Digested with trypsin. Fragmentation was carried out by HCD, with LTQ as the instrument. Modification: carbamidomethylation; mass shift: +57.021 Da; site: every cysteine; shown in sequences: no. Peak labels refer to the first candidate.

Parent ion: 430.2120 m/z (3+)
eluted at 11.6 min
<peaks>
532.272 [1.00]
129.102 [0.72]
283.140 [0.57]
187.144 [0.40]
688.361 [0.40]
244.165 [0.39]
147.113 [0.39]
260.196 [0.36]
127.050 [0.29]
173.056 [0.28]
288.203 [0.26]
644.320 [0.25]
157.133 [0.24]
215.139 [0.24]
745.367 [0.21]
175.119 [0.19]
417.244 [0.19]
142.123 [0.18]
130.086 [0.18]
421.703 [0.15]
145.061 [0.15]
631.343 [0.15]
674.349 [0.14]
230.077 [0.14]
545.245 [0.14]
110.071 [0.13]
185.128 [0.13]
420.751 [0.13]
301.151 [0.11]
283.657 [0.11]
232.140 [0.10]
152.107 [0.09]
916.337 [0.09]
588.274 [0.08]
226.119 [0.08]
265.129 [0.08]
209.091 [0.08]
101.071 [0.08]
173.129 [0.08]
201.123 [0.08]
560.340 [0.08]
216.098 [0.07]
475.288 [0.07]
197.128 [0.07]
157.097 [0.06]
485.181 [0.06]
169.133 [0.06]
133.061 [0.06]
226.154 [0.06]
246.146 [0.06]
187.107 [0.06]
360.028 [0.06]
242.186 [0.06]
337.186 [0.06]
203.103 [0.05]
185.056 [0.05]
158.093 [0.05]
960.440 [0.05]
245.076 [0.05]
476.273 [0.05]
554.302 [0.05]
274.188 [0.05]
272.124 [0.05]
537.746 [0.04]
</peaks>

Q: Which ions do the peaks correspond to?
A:
* 147.11 = y1 +K
* 260.20 = y2 +L
* 476.27 = y4 +TD
* 960.44 = y8
* 537.75 = y9^2 +N
* 588.27 = y10^2 +T
* 215.14 = b2 +IT
* 129.10 = y1-H2O
* 130.09 = y1-NH3
* 242.19 = y2-H2O
* 197.13 = b2-H2O
* 187.14 = a2
* 110.07 = imm H

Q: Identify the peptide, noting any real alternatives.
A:
- ITNSEHMTDLK (confidence 0.99)

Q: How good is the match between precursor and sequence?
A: Theory gives m/z 430.2116; the error is then +1.0 ppm.

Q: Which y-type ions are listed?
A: y1, y2, y4, y8, y9 and y10.

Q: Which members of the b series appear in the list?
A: b2.